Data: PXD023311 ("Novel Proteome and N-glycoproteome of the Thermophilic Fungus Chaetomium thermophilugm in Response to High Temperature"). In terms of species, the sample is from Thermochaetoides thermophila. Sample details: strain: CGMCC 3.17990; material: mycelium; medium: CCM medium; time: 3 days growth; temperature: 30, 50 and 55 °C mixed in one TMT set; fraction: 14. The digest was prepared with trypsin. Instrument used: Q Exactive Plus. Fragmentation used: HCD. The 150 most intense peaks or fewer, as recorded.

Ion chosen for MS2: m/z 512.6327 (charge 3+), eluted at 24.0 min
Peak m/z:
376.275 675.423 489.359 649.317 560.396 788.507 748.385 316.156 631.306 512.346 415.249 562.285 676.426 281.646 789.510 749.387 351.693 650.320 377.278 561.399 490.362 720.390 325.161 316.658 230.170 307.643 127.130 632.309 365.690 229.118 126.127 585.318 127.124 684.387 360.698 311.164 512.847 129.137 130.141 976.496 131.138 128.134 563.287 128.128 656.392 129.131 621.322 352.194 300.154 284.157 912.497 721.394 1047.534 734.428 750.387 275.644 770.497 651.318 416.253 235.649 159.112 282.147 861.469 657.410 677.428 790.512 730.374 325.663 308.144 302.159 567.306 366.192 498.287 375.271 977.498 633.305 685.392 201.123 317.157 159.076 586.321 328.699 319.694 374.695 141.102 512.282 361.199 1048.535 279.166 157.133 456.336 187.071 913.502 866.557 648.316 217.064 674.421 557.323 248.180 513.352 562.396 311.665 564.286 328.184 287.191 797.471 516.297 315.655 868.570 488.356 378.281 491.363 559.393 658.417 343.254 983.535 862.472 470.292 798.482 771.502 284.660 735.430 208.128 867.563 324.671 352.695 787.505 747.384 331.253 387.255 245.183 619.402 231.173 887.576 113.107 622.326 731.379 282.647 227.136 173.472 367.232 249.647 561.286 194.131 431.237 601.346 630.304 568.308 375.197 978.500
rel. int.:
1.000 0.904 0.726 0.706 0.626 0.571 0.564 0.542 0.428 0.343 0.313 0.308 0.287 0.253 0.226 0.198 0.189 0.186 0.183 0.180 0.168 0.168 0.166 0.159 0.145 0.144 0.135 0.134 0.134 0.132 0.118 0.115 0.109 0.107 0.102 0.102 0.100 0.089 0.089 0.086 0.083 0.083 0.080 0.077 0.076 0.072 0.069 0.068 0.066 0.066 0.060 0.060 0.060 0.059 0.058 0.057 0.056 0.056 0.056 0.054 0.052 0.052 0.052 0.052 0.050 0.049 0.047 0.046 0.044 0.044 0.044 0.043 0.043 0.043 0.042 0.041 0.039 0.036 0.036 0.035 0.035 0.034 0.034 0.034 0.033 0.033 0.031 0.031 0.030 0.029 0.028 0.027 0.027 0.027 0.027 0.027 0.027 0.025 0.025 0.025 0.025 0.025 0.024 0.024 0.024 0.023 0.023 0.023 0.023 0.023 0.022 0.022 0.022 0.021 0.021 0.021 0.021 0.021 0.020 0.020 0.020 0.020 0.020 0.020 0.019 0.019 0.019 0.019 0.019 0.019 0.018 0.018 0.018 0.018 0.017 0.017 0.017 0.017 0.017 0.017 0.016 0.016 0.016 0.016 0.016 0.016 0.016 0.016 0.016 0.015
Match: (+229.16)-GQM(+15.99)SVLDALK(+229.16), 99%
Formula: C61[13C]8H120N14[15N]2O20S
Monoisotopic mass: 1534.8795 Da
Mass error: -2.1 ppm
Intensity explained: 72%
Bond coverage: 9 of 9
Peak annotations:
- 126.127: reporter
- 127.124: reporter
- 127.130: reporter
- 128.128: reporter
- 128.134: reporter
- 129.131: reporter
- 129.137: reporter
- 130.141: reporter
- 131.138: reporter
- 159.076: int(DA-CO)
- 187.071: int(DA)
- 201.123: int(LD-CO)
- 229.118: int(LD)
- 230.170: tag ion
- 231.173: tag ion M+1
- 245.183: y2(2+)
- 287.191: b1
- 300.154: int(LDA)
- 328.184: int(VLD)
- 376.275: y1
- 377.278: y1 M+1
- 378.281: y1 M+2
- 387.255: a2
- 415.249: b2
- 416.253: b2 M+1
- 489.359: y2
- 490.362: y2 M+1
- 491.363: y2 M+2
- 498.287: b3-CH4SO
- 560.396: y3
- 561.399: y3 M+1
- 562.285: b3
- 563.287: b3 M+1
- 564.286: b3 M+2
- 585.318: b4-CH4SO
- 586.321: b4-CH4SO M+1
- 621.322: a4
- 622.326: a4 M+1
- 631.306: b4-H2O
- 632.309: b4-H2O M+1
- 649.317: b4
- 650.320: b4 M+1
- 651.318: b4 M+2
- 657.410: y4-H2O
- 658.417: y4-H2O M+1
- 675.423: y4
- 676.426: y4 M+1
- 677.428: y4 M+2
- 684.387: b5-CH4SO
- 685.392: b5-CH4SO M+1
- 720.390: a5
- 721.394: a5 M+1
- 730.374: b5-H2O
- 731.379: b5-H2O M+1
- 748.385: b5
- 749.387: b5 M+1
- 750.387: b5 M+2
- 770.497: y5-H2O
- 771.502: y5-H2O M+1
- 788.507: y5
- 789.510: y5 M+1
- 790.512: y5 M+2
- 797.471: b6-CH4SO
- 861.469: b6
- 862.472: b6 M+1
- 887.576: y6
- 912.497: b7-CH4SO
- 913.502: b7-CH4SO M+1
- 976.496: b7
- 977.498: b7 M+1
- 978.500: b7 M+2
- 983.535: b8-CH4SO
- 1047.534: b8
- 1048.535: b8 M+1